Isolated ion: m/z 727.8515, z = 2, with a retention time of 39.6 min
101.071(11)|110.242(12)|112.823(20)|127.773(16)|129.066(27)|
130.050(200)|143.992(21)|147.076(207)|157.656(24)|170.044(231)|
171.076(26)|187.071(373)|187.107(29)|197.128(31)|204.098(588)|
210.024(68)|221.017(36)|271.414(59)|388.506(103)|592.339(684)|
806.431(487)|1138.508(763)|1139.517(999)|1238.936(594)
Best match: VPIGPQVDC[Carbamidomethyl]DGIGQ
Confidence in the match: high, 90%
Mods: carbamidomethylation on C9 | Calculated mass: 1453.6871 Da | Precursor mass error: +0.9 ppm | Intensity explained: 78% | Specificity: one end was not made by the enzyme | Stretches of unproven order: V1-P2, I3-Q6, V7-D8, C9-G11
Explained peaks:
y1 +Q: 147.076
y2 +G: 204.098
b2 +VP: 197.128
b6: 592.339
b8 +VD: 806.431
b11 +C[Carbamidomethyl]DG: 1138.508
y1-H2O: 129.066
y1-NH3: 130.050
y2-NH3: 187.071
imm(Q): 101.071
b11 iso1: 1139.517

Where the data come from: Digest: trypsin. Spectra from Q Exactive.